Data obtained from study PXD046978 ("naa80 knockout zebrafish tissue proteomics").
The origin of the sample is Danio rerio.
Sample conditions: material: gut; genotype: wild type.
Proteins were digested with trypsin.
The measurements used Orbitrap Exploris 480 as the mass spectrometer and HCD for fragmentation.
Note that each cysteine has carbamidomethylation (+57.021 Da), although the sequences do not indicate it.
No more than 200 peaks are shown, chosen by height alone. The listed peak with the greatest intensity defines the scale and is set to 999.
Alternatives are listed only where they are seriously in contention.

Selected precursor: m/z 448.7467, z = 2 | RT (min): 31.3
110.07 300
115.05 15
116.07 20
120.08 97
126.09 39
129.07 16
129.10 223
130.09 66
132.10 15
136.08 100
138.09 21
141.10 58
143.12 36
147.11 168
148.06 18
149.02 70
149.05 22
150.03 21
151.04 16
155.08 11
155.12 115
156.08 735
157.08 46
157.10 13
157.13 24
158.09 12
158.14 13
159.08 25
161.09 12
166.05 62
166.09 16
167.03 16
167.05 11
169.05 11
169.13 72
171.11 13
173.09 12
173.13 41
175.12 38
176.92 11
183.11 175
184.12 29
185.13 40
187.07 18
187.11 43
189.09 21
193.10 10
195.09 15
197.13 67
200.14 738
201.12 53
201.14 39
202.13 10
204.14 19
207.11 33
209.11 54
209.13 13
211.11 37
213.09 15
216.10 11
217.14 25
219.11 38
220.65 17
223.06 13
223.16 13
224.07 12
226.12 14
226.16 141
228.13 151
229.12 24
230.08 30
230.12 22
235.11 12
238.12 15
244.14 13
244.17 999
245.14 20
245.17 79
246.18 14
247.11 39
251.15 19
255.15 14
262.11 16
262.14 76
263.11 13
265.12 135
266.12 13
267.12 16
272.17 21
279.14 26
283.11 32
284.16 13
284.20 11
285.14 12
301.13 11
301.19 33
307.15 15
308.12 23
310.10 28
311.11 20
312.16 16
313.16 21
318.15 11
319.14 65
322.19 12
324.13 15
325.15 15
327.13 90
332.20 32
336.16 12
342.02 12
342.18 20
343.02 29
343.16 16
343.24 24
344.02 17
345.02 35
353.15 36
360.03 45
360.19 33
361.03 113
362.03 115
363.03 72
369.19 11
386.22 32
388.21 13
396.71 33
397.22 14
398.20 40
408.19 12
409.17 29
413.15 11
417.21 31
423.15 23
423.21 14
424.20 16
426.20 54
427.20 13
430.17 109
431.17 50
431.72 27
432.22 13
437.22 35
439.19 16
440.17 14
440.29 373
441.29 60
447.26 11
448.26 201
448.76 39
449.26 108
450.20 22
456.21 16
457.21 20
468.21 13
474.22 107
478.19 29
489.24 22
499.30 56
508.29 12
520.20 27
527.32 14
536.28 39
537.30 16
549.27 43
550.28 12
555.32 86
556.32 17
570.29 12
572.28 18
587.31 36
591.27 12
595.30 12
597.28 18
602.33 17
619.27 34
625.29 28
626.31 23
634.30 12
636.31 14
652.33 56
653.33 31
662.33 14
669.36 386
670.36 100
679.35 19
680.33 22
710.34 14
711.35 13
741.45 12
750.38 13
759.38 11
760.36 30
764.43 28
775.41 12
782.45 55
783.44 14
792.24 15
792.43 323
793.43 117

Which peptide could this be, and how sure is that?
NLNDPVPK 99%

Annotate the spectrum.
244.17 [y2]; 200.14 [a2]; 669.36 [y6]; 440.29 [y4]; 129.10 [y1-18]; 147.11 [y1]; 228.13 [b2]; 226.16 [y2-18]; 670.36 [y6 isotope]; 327.13 [int NDP]; 555.32 [y5]; 245.17 [y2 isotope]; 130.09 [y1-17]; 441.29 [y4 isotope]; 652.33 [y6-17]; 782.45 [y7]; 426.20 [int NDPV]; 201.14 [a2 isotope]; 211.11 [b2-17]; 653.33 [y6-17 isotope]; 764.43 [y7-18]; 343.24 [y3]; 457.21 [b4]; 342.18 [b3]; 556.32 [y5 isotope]; 220.65 [y4(2+)]; 343.16 [int LND]; 537.30 [y5-18]; 312.16 [int DPV]; 325.15 [b3-17]; 750.38 [b7]

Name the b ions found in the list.
b2, b3, b4 and b7.

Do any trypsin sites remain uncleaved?
Missed cleavages: none.

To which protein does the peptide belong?
Vitellogenin 3, phosvitinless isoform X1 (vtg3, A0AC58GPD5), residues 314 to 321.

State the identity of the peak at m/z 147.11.
The ion y1 gives the peak at m/z 147.11; it corresponds to the last residue (K), charge 1+.